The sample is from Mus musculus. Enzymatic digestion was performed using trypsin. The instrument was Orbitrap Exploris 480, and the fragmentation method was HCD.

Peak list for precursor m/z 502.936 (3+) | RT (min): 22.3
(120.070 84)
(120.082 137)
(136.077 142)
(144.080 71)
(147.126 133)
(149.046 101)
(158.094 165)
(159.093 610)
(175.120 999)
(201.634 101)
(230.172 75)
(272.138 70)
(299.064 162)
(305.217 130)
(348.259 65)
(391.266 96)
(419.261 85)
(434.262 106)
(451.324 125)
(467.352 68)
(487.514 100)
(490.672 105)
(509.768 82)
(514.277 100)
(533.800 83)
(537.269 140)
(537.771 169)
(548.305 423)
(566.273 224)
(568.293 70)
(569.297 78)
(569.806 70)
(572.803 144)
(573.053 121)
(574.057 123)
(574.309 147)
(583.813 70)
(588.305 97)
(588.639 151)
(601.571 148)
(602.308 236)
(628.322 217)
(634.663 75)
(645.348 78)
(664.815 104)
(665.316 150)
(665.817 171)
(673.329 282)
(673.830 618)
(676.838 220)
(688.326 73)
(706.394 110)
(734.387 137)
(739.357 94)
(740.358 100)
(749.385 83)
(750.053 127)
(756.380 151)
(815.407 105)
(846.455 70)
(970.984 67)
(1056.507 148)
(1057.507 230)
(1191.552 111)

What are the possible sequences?
[TMTpro]-EGGWQNEARR
Estimated probability: 99%

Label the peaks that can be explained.
175.120 (y1+); 201.634 (y3++); 645.348 (y5+); 537.269 (y9++); 434.262 (b1+); 548.305 (b3+); 734.387 (b4+); 158.094 (y1-NH3+); 514.277 (y4-NH3+); 628.322 (y5-NH3+); 756.380 (y6-NH3+); 1056.507 (y9-NH3+); 706.394 (a4+); 159.093 (Imm-W); 305.217 (tag ion); 537.771 (y9++ isotope)

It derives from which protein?
SH3 and multiple ankyrin repeat domains protein 1 (Shank1, D3YZU1), residues 1247 to 1256.